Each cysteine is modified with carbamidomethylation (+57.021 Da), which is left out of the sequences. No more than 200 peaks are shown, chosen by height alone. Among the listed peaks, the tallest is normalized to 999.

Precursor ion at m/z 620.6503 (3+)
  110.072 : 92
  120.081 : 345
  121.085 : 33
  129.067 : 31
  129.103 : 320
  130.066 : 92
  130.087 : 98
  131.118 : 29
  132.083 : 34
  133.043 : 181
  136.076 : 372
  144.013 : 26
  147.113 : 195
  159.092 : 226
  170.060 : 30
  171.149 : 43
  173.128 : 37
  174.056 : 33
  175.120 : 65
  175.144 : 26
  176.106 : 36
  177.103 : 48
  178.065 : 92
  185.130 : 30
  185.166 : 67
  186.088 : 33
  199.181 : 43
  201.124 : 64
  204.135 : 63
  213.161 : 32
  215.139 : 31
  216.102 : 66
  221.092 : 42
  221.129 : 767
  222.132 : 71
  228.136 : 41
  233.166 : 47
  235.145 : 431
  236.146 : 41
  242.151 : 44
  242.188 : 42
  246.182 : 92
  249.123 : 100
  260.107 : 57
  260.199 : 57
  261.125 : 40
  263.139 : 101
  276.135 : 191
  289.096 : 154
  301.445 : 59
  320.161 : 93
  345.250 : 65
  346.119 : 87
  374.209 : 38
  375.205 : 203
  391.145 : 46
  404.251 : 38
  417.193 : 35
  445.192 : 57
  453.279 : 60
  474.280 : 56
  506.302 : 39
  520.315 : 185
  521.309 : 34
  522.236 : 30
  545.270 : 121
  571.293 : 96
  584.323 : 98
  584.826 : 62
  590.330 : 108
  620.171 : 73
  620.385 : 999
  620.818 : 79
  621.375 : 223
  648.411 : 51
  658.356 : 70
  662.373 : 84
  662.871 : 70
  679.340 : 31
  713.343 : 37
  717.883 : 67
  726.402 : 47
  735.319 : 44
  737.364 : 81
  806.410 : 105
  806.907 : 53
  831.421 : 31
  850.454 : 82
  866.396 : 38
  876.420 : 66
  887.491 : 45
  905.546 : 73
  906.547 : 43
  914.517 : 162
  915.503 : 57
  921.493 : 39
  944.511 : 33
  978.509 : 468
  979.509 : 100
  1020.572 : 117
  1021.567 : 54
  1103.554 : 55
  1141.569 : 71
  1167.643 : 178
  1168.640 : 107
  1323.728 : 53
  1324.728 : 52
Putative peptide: TFCQGVFDGTVKPYLK [0.99]
Modifications: only the fixed ones; Calculated monoisotopic mass: 1858.9288 Da; Explained intensity: 40%; Bond coverage: 10 of 15; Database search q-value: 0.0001; Protein match: Protein disulfide-isomerase A2 isoform X1 (pdia2, A0AC58HIL2); Taxon: Danio rerio; Residues whose order the peaks leave open: T1-F2, G5-V6, G9-V11, P13-Y14
Ion assignments: 221.129 a2, 136.076 immonium Y, 120.081 immonium F, 129.103 y1-H2O, 147.113 y1, 520.315 y4, 133.043 immonium C(cam), 1167.643 y10, 1020.572 y9, 1168.640 y10 iso1, 806.410 y14++, 249.123 b2, 584.323 y10++, 130.087 y1-NH3, 346.119 int. CQG, 662.373 y12++, 905.546 y8, 222.132 a2 iso1, 662.871 y12++ iso1, 717.883 y13-NH3++, 584.826 y10++ iso1, 453.279 y8++, 260.199 y2, 1021.567 y9 iso1, 1323.728 y12, 806.907 y14++ iso1, 1324.728 y12 iso1, 648.411 y5, 726.402 y13++, 391.145 b3-H2O, 906.547 y8 iso1, 242.188 y2-H2O, 374.209 int. PYL, 121.085 immonium F iso1
Probable co-eluting peptide: VYGALM[Oxidation]WSLGK [z=2] - 204.135 y2, 263.139 b2, 320.161 b3, 404.251 y4, 590.330 y5, 737.364 y6, 850.454 y7, 921.493 y8, 978.509 y9, 1141.569 y10

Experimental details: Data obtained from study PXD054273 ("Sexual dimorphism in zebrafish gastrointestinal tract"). Origin (species): Danio rerio. Conditions of this sample: material: gastrointestinal tract. Digestion of the proteins employed trypsin. Recorded with HCD fragmentation (instrument: Q Exactive HF).